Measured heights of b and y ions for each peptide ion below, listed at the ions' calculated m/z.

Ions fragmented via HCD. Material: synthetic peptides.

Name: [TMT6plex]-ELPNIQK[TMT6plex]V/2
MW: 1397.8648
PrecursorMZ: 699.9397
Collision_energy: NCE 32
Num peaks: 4
359.213 75 b1
472.297 100 b2
641.400 50 b7^2
927.582 75 y6

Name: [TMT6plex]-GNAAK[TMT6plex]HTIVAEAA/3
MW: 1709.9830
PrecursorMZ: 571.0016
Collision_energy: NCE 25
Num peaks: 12
161.092 33 y2
290.135 7 y3
361.172 7 y4
450.787 27 b5^2
460.240 13 y5
519.316 47 b6^2
569.840 40 b7^2
626.382 100 b8^2
675.917 87 b9^2
711.435 60 b10^2
775.956 93 b11^2
811.475 7 b12^2

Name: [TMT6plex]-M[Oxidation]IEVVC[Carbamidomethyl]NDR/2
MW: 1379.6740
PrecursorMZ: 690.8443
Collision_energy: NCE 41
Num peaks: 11
175.119 100 y1
290.146 5 y2
404.189 5 y3
490.290 2 b2
564.219 4 y4
619.332 6 b3
663.288 5 y5
718.401 3 b4
762.356 10 y6
891.399 5 y7
1004.483 6 y8

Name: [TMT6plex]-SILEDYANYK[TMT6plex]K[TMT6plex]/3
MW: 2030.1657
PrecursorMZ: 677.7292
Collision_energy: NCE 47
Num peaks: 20
317.202 100 b1
367.270 1 y2^2
376.276 39 y1
430.286 59 b2
448.802 2 y3^2
505.824 4 y4^2
541.342 2 y5^2
543.370 32 b3
622.874 5 y6^2
672.413 19 b4
733.534 7 y2
787.440 63 b5
896.597 3 y3
950.503 10 b6
1010.640 3 y4
1021.540 5 b7
1081.677 3 y5
1135.583 5 b8
1244.740 2 y6
1298.647 2 b9

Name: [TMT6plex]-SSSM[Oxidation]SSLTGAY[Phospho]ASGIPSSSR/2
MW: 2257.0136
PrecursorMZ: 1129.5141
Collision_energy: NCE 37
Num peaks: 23
175.119 21 y1
262.151 8 y2
317.202 15 b1
349.183 9 y3
404.234 16 b2
436.215 4 y4
491.266 18 b3
533.268 100 y5
638.302 5 b4
646.352 8 y6
703.373 14 y7
790.405 10 y8
812.366 5 b6
861.442 23 y9
925.450 4 b7
1026.497 7 b8
1104.472 6 y10
1154.556 4 b10
1232.531 17 y12
1333.578 17 y13
1446.662 3 y14
1533.694 3 y15
1620.727 3 y16

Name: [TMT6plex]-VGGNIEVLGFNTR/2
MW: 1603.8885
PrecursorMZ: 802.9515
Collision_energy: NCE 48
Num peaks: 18
175.119 60 y1
276.167 16 y2
329.239 40 b1
386.260 18 b2
390.210 6 y3
443.282 23 b3
537.278 6 y4
557.324 100 b4
594.299 9 y5
670.409 38 b5
707.383 7 y6
799.451 69 b6
806.452 12 y7
898.520 15 b7
935.495 4 y8
1011.604 3 b8
1048.579 2 y9
1276.664 4 y12

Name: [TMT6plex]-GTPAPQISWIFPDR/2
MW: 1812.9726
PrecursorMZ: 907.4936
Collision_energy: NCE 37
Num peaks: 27
175.119 90 y1
287.192 48 b1
290.146 3 y2
387.199 44 y3
388.239 100 b2
485.292 3 b3
534.267 29 y4
556.329 77 b4
629.833 5 y10^2
647.351 13 y5
653.382 2 b5
665.351 2 y11^2
764.401 1 y13^2
781.441 32 b6
833.430 13 y6
894.525 17 b7
920.462 24 y7
981.557 25 b8
1033.547 13 y8
1161.605 6 y9
1167.636 14 b9
1258.658 47 y10
1280.720 10 b10
1329.695 9 y11
1426.748 69 y12
1527.795 5 y13
1639.868 11 b13

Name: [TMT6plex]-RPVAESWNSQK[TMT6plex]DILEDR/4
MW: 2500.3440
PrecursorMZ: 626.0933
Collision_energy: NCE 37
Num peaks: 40
175.119 100 y1
193.639 9 b1^2
242.166 1 b2^2
290.146 76 y2
291.700 4 b3^2
327.218 8 b4^2
386.271 13 b1
391.740 34 b5^2
419.188 9 y3
435.256 23 b6^2
528.295 16 b7^2
532.273 16 y4
559.324 11 y7^2
581.330 9 b11^3
582.393 2 b3
585.317 30 b8^2
619.672 93 b12^3
623.354 10 y8^2
628.833 11 b9^2
645.357 35 y5
653.430 2 b4
657.367 18 b13^3
666.870 23 y9^2
692.862 5 b10^2
695.062 9 b14^3
723.891 23 y10^2
738.076 12 b15^3
760.384 11 y6
776.418 19 b16^3
816.931 7 y11^2
860.447 10 y12^2
869.504 6 b6
871.491 1 b11^2
924.968 2 y13^2
929.005 5 b12^2
960.487 4 y14^2
985.547 1 b13^2
1055.583 2 b7
1058.547 2 y16^2
1169.626 1 b8

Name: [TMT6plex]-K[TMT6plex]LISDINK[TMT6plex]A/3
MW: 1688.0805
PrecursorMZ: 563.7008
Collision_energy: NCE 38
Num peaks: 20
294.218 15 b1^2
350.760 33 b2^2
407.302 36 b3^2
447.313 10 y2
450.818 10 b4^2
508.331 100 b5^2
561.356 23 y3
564.873 10 b6^2
587.428 6 b1
621.895 10 b7^2
674.440 26 y4
700.512 3 b2
789.467 7 y5
813.596 3 b3
876.499 24 y6
989.583 5 y7
1015.655 7 b5
1102.667 4 y8
1128.739 2 b6
1242.782 2 b7

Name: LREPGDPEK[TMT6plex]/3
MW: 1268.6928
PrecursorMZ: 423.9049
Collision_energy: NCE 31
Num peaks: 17
248.648 3 b4^2
253.163 13 y2^2
270.192 7 b2
277.158 2 b5^2
301.689 87 y3^2
334.672 8 b6^2
359.203 1 y4^2
376.276 74 y1
383.198 3 b7^2
399.235 15 b3
496.288 1 b4
505.318 67 y2
553.309 26 b5
578.812 1 y8^2
602.371 33 y3
668.336 100 b6
765.389 2 b7

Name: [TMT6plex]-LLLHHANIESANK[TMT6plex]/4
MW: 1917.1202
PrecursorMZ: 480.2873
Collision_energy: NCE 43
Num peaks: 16
343.254 19 b1
343.545 4 b7^3
353.744 9 b4^2
376.276 62 y1
422.274 53 b5^2
456.338 44 b2
457.792 44 b6^2
490.319 71 y2
514.814 83 b7^2
561.356 11 y3
569.422 72 b3
571.356 16 b8^2
635.877 5 b9^2
648.388 20 y4
706.481 100 b4
843.540 6 b5

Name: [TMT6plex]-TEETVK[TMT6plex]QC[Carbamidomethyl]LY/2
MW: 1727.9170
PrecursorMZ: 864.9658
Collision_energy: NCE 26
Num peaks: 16
331.218 10 b1
460.260 16 b2
573.842 11 b6^2
589.303 19 b3
637.871 34 b7^2
690.351 13 b4
717.887 56 b8^2
774.429 100 b9^2
789.419 19 b5
940.512 23 y5
1039.581 9 y6
1140.628 18 y7
1146.677 9 b6
1269.671 15 y8
1274.736 4 b7
1398.714 15 y9